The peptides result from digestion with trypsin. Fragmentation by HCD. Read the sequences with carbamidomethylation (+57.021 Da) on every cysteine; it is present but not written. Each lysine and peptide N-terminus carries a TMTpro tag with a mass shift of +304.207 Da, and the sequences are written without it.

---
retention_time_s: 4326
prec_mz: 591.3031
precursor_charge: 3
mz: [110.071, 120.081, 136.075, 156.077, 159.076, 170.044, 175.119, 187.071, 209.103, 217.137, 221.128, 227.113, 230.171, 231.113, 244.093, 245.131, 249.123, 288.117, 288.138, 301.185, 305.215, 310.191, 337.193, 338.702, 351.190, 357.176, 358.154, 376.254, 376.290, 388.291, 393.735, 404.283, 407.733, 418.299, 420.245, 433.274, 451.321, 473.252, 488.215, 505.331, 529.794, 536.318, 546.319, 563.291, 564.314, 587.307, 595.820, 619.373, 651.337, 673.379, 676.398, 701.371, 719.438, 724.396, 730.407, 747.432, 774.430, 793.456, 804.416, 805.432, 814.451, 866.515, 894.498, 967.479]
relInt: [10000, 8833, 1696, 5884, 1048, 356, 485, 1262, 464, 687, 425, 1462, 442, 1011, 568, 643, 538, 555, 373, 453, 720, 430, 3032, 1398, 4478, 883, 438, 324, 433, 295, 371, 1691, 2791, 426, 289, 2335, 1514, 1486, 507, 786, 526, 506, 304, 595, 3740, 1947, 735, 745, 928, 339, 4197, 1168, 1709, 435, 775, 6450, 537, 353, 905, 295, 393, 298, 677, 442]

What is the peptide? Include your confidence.
QMHLMIDQLMAH, probability 99%

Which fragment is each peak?
110.071 = H immonium | 156.077 = y1 | 209.103 = y2-H2O | 217.137 = int LM-CO | 227.113 = y2 | 244.093 = int DQ | 245.131 = int LM | 305.215 = intact tag | 351.190 = b3++ | 357.176 = int IDQ | 358.154 = y3 | 407.733 = b4++ | 433.274 = b1 | 473.252 = b5++ | 488.215 = int MIDQ | 529.794 = b6++ | 536.318 = a2 | 564.314 = b2 | 587.307 = b7++ | 651.337 = b8++ | 673.379 = a3 | 701.371 = b3 | 814.451 = b4

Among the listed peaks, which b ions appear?
b1, b2, b3, b4, b5, b6, b7 and b8.

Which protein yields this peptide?
Nonsense-mediated mRNA decay factor SMG9 (SMG9, Q9H0W8), residues 386 to 397.

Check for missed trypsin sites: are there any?
No.

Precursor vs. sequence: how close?
Theoretical m/z = 591.3041, thus error = -1.6 ppm.